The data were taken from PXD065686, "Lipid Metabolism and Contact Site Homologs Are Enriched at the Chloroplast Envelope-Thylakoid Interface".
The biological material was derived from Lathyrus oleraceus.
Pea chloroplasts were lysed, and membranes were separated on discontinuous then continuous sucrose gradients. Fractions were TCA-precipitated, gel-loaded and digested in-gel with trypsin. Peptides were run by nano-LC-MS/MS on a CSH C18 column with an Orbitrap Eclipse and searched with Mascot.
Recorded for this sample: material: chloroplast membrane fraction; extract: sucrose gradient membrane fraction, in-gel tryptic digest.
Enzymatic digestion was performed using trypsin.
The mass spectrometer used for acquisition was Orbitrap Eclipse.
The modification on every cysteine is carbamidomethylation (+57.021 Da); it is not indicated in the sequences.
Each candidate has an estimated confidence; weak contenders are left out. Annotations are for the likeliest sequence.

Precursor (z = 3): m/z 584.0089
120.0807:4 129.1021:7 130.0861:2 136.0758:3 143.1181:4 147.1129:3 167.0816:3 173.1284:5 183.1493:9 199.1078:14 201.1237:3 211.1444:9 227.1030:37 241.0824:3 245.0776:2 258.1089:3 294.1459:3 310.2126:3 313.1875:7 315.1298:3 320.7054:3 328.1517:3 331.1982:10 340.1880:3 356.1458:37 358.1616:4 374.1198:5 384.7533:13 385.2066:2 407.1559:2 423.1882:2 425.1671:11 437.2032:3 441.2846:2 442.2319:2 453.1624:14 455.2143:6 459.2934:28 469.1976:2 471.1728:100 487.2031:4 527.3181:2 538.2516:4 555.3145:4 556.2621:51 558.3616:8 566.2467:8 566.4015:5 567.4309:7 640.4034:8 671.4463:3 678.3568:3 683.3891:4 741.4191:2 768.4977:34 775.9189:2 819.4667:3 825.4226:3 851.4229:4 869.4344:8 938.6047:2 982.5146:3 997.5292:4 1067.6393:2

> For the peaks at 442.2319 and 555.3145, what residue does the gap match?
The spacing comes out at 113.0826. That corresponds to leucine or isoleucine (L/I), residue mass 113.0841.

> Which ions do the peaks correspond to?
147.1129 y1 +K
459.2934 y4 +PSK
558.3616 y5 +V
671.4463 y6 +L
768.4977 y7 +P
384.7533 y7++
938.6047 y9 +GI
1067.6393 y10 +E
385.2066 b4
442.2319 b5 +G
555.3145 b6 +I
869.4344 b9 +QEG
982.5146 b10 +I
129.1021 y1-H2O
130.0861 y1-NH3
441.2846 y4-H2O
851.4229 b9-H2O
143.1181 a2
527.3181 a6
310.2126 internal PLV
313.1875 internal PSK
315.1298 internal QEG

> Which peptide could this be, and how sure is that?
* LGVDGIQEGIPLVPSKK, probability 99%

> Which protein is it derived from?
Acetyl-coenzyme A carboxylase carboxyl transferase subunit alpha, chloroplastic (ACCA, Q41008, Pisum sativum), residues 400 to 416 (not unique: other genes encoding it, 1).

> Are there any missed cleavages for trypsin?
Cleavage was missed after K16, for a total of 1.